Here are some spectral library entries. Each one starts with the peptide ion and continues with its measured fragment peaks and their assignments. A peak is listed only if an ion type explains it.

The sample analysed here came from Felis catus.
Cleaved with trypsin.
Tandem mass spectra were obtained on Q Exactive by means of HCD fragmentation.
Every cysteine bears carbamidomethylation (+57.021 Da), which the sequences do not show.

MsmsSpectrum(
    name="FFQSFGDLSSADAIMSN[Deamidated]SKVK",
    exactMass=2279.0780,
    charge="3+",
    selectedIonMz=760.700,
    masses=np.array([101.071,120.081,129.102,147.113,207.113,216.098,235.109,246.181,267.149,276.134,295.144,320.124,407.154,423.202,461.308,576.336,663.368,794.408,812.396,907.496,929.449,978.526,1093.550,1251.616,1338.648]),
    heights=np.array([154,999,121,79,57,57,46,46,430,73,133,77,64,58,238,85,192,290,58,95,55,72,80,72,73]),
    label=["imm Q","imm F","y1-H2O","y1","int. SF-CO","int. QS","int. SF","y2","a2","int. FQ","b2","int. FGD","int. SFGD","b3","y4","y5","y6","y7","y16 2+","y8","y18 2+","y9","y10","y12","y13"]
)
Confidence: 99%

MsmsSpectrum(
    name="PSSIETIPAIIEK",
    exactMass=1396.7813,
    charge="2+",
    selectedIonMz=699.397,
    masses=np.array([129.102,147.113,157.097,167.081,169.097,173.129,185.092,201.123,254.113,272.124,276.156,282.180,357.214,367.198,385.209,389.238,395.266,514.252,524.305,597.288,670.415,783.502,884.545,1013.592,1213.700]),
    heights=np.array([521,284,498,202,139,179,521,173,614,481,157,207,265,247,155,300,151,201,180,150,999,174,363,473,189]),
    label=["y1-H2O","y1","a2","b2-H2O","int. PA","int. SI-CO","b2","int. SI","b3-H2O","b3","y2","int. IPA","a4","b4-H2O","b4","y3","int. IPAI","b5","int. PAIIE","b6-H2O","y6","y7","y8","y9","y11"]
)
Confidence: 99%

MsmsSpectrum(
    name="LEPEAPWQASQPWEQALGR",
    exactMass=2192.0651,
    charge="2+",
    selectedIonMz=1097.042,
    masses=np.array([175.119,199.108,215.139,227.103,232.141,243.134,256.144,284.139,298.140,345.224,412.196,416.264,483.235,540.268,544.321,673.357,698.325,709.328,818.896,827.409,827.913,862.928,863.431,956.495,975.975,1084.550,1171.584,1242.625,1370.683,1653.821,1654.813]),
    heights=np.array([85,154,89,451,258,146,87,224,900,134,273,147,203,202,197,77,90,110,98,320,362,125,169,999,470,187,354,437,196,323,386]),
    label=["y1","int. EP-CO","a2","int. EP","y2","b2","int. PW-CO","int. PW","int. PEA","y3","int. PWQ","y4","int. APWQ","b5","y5","y6","int. PWQASQ","int. PEAPWQ","y14-NH3 2+","y14 2+","y14 2+ 13C","y15 2+","y15 2+ 13C","y8","y17 2+","y9","y10","y11","y12","y14","y14 13C"]
)
Confidence: 99%